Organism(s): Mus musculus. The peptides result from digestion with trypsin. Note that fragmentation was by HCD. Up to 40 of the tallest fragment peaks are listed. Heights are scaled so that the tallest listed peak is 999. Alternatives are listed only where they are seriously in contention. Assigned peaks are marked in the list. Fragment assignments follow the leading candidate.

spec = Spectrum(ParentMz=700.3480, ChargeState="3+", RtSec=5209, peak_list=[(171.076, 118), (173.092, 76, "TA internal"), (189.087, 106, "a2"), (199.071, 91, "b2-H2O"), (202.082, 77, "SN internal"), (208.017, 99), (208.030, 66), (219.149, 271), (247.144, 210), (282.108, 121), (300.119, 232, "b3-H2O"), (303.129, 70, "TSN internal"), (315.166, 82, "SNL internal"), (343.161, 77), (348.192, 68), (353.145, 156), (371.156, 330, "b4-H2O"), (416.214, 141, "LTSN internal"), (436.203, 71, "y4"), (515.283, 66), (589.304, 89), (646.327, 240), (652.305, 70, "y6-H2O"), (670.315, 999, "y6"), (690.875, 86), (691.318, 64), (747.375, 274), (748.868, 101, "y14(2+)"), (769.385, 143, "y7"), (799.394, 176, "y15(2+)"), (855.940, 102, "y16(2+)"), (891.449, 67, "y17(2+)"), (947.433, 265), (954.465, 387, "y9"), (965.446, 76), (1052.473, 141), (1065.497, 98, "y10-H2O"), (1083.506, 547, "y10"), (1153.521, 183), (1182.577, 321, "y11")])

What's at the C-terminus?
Lysine (K)

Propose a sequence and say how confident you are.
ESTALTSNLVEGQVPHDSSK
Confidence in the match: very strong

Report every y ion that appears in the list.
y4, y6, y7, y9, y10, y11, y14, y15, y16 and y17.